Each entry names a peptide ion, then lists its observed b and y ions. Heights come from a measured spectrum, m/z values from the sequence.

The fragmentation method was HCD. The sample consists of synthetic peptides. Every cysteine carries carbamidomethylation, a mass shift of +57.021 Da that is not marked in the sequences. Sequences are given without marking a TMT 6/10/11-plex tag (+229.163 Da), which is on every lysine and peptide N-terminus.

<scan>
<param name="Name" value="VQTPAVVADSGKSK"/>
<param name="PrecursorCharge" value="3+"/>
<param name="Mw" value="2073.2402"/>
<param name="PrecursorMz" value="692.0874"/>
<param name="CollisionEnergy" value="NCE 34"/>
<Mz>482.813 758.959 329.239 558.345 457.297 726.435 809.482 825.503 873.512 1110.636 376.276 463.308 540.327 575.845 625.379</Mz>
<relInt>999 461 307 307 230 154 154 154 154 154 77 77 77 77 77</relInt>
<annotation>"y5^2" "y11^2" "b1" "b3" "b2" "b5" "y12^2" "b6" "y13^2" "b9" "y1" "y2" "y6^2" "y7^2" "y8^2"</annotation>
</scan>

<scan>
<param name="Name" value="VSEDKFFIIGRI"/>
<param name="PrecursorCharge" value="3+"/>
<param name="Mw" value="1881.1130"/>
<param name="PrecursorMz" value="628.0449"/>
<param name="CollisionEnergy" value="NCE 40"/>
<Mz>656.371 582.837 660.340 712.913 611.897 509.303 329.239 797.966 777.448 345.224 458.309 545.313 865.529 769.455 416.271 718.461 132.102 669.411 288.203</Mz>
<relInt>999 539 519 440 410 370 350 250 220 160 160 120 120 100 90 90 70 60 50</relInt>
<annotation>"b7^2" "b6^2" "b4" "b8^2" "y8^2" "b5^2" "b1" "b10^2" "y11^2" "y3" "y4" "b3" "y7" "b9^2" "b2" "y6" "y1" "y9^2" "y2"</annotation>
</scan>

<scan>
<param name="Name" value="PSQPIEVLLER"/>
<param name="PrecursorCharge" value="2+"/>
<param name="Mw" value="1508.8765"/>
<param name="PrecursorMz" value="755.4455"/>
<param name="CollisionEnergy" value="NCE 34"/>
<Mz>175.119 542.314 968.578 881.493 980.561 629.398 414.255 1093.646 752.450 1335.772 1183.668 530.330 1096.636 1206.729 417.246 304.162 758.441 639.366 871.525 327.223</Mz>
<relInt>999 899 679 569 390 370 280 220 180 170 120 100 90 90 80 70 70 30 30 20</relInt>
<annotation>"y1" "b3" "y8" "b6" "b7" "y5" "b2" "b8" "b5" "b10" "y10" "y4" "y9" "b9" "y3" "y2" "y6" "b4" "y7" "b1"</annotation>
</scan>

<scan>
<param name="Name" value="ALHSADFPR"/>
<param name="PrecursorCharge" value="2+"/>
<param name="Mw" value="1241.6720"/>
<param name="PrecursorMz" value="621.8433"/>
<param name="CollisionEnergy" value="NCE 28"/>
<Mz>419.240 824.446 414.291 301.207 829.395 175.119 971.515 272.172 551.350 692.336 942.479 412.727 486.261 638.382 709.419 534.267 534.787 605.304 1068.568</Mz>
<relInt>999 789 140 120 110 90 80 70 70 70 70 60 40 30 30 20 20 20 10</relInt>
<annotation>"y3" "b6" "b2" "b1" "y7" "y1" "b7" "y2" "b3" "y6" "y8" "b6^2" "b7^2" "b4" "b5" "y4" "b8^2" "y5" "b8"</annotation>
</scan>

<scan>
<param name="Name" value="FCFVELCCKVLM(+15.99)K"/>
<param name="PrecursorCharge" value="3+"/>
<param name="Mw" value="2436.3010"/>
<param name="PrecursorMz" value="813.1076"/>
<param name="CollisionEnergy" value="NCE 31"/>
<Mz>901.464 1031.524 851.930 1031.042 377.239 912.449 763.437 958.006 376.276 783.406 537.269 636.395 684.338 827.958 1025.533 523.311 951.027 706.895 877.493 735.464 626.880 1185.563 546.864 1345.594 1252.752 1412.783</Mz>
<relInt>999 809 789 749 709 679 659 639 529 509 400 370 350 330 310 290 280 270 270 220 200 150 110 60 40 40</relInt>
<annotation>"b10^2" "b12^2" "b9^2" "y12^2" "b1" "b5" "y8^2" "b11^2" "y1" "b4" "b2" "y3" "b3" "y9^2" "b6" "y2" "y11^2" "y7^2" "y10^2" "y4" "y6^2" "b7" "y5^2" "b8" "y6" "y7"</annotation>
</scan>

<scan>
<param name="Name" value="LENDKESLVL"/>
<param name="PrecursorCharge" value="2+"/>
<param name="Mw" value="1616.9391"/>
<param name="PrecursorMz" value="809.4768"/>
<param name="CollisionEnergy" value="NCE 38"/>
<Mz>637.853 694.395 638.353 701.367 743.930 594.337 343.254 472.297 917.587 231.170 529.816 586.340 1275.699 344.254 1146.657 1187.667</Mz>
<relInt>999 979 629 569 529 470 380 300 190 150 140 90 70 60 50 20</relInt>
<annotation>"b7^2" "b8^2" "y9^2" "b4" "b9^2" "b6^2" "b1" "b2" "y6" "y2" "b5^2" "b3" "y9" "y3" "y8" "b6"</annotation>
</scan>

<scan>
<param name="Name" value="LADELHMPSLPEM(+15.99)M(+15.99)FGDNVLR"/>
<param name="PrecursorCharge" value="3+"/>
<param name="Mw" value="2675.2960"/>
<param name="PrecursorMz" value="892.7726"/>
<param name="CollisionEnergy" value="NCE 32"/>
<Mz>454.756 771.445 908.504 520.276 658.361 1039.544 670.802 612.318 1340.597 501.314 529.318 819.387 175.119 820.431 1637.766 668.860 673.363 343.254 568.802 967.467 1336.713 288.203 616.341 781.908 1114.502 1223.629 414.291 557.755 855.426 1243.545</Mz>
<relInt>999 739 320 300 220 220 200 160 150 130 120 80 70 70 70 60 50 40 40 30 30 20 20 20 20 20 10 10 10 10</relInt>
<annotation>"b6^2" "b5" "b6" "b7^2" "b4" "b7" "y11^2" "b9^2" "y11" "y4" "b3" "y14^2" "y1" "y7" "y14" "b10^2" "y6" "b1" "b8^2" "y8" "b10" "y2" "y5" "b12^2" "y9" "b9" "b2" "y9^2" "b13^2" "y10"</annotation>
</scan>

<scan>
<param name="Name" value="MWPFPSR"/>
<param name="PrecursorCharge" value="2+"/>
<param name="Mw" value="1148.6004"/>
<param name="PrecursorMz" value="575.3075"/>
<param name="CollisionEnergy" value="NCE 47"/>
<Mz>361.211 547.290 175.119 359.204 603.325 789.404 791.411 262.151 506.272 644.343</Mz>
<relInt>999 639 569 260 240 60 60 50 50 40</relInt>
<annotation>"b1" "b2" "y1" "y3" "y5" "y6" "b4" "y2" "y4" "b3"</annotation>
</scan>

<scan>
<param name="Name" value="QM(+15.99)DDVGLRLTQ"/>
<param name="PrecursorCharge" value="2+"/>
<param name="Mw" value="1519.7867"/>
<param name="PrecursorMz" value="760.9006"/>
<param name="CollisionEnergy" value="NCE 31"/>
<Mz>786.483 735.318 901.510 358.229 620.291 580.800 687.866 687.415 891.408 834.386 1016.537 147.076 248.124 1004.492 517.309 637.342 1163.573 505.264 630.393 361.208</Mz>
<relInt>999 509 440 260 240 170 150 130 110 90 80 70 60 50 40 40 40 30 20 10</relInt>
<annotation>"y7" "b4" "y8" "b1" "b3" "b8^2" "b10^2" "y6" "b6" "b5" "y9" "y1" "y2" "b7" "y4" "b9^2" "y10" "b2" "y5" "y3"</annotation>
</scan>